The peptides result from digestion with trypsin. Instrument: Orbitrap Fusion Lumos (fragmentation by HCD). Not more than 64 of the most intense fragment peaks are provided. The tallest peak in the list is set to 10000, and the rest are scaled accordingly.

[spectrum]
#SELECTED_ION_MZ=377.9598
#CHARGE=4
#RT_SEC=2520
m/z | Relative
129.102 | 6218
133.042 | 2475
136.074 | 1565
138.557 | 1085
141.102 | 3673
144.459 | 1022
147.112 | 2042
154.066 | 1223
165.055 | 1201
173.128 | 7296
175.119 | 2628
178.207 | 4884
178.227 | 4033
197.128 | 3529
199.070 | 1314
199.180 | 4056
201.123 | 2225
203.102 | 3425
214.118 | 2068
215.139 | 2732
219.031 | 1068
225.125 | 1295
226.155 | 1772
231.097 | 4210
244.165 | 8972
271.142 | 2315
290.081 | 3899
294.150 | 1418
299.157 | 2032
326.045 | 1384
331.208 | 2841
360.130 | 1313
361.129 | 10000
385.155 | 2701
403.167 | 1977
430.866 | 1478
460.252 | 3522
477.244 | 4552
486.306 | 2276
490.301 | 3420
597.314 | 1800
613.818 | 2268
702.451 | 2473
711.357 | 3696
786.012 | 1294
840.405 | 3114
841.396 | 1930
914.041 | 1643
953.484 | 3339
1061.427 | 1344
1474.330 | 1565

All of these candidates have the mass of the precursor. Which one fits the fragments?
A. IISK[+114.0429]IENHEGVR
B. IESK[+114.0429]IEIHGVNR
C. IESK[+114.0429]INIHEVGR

IISK[+114.0429]IENHEGVR, listed as A. The counts of b and y ions that match are 9 for A, 1 for B and 5 for C.

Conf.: confident, 99%
Fragment matches: 175.12 y1 | 199.18 a2 | 299.16 y5^2 | 331.21 y3 | 460.25 y4 | 477.24 y8^2 | 597.31 y5 | 711.36 y6 | 840.41 y7 | 953.48 y8